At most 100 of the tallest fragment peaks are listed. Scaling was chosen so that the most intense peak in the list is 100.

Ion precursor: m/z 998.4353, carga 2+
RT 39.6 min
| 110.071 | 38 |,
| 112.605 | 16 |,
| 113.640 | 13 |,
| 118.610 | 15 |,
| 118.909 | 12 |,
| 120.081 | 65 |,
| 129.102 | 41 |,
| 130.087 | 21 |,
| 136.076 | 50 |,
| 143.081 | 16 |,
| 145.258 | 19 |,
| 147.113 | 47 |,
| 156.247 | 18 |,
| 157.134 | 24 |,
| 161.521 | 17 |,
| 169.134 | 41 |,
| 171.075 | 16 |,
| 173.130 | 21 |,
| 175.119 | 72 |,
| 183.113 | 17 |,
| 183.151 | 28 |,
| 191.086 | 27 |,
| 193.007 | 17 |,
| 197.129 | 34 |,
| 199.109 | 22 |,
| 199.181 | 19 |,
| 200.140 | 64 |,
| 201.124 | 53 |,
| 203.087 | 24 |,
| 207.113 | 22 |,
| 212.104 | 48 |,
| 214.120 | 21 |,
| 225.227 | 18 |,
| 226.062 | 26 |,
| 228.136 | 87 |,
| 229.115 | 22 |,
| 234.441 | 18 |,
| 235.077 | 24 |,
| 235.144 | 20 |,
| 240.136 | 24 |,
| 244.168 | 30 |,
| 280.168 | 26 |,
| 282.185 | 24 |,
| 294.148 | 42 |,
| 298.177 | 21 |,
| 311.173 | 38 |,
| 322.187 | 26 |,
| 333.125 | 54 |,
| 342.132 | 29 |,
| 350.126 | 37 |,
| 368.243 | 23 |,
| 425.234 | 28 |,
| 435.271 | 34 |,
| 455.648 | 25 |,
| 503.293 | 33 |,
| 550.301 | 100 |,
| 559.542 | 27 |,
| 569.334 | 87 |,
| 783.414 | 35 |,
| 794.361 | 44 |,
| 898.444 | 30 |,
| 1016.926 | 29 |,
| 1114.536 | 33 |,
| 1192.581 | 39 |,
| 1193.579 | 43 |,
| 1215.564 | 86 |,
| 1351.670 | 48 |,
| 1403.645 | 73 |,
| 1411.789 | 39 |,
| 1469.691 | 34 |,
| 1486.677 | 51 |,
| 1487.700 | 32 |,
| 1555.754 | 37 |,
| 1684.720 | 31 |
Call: SMNIM[+15.9949]GMTSEDFNSIFR, probable, 95%
Calculated monoisotopic mass: 1994.8536 Da; Mass error: +1.2 ppm; Intensity explained: 23%; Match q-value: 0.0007; Precursor neutral mass: 1994.856 Da
Ion assignments: 120.081 imm(F), 175.119 y1, 191.086 a2, 322.187 y2, 333.125 b3, 435.271 y3, 783.414 y6, 898.444 y7, 1114.536 y9, 1215.564 y10, 1403.645 y12, 1486.677 y13-CH4SO

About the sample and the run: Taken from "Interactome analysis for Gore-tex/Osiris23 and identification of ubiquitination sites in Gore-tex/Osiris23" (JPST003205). Organism of origin: Drosophila melanogaster. Sample details: strain: Schneider 2 (S2) cells; material: cultured cells; medium: Sf-900II serum-free medium. Proteolysis: trypsin.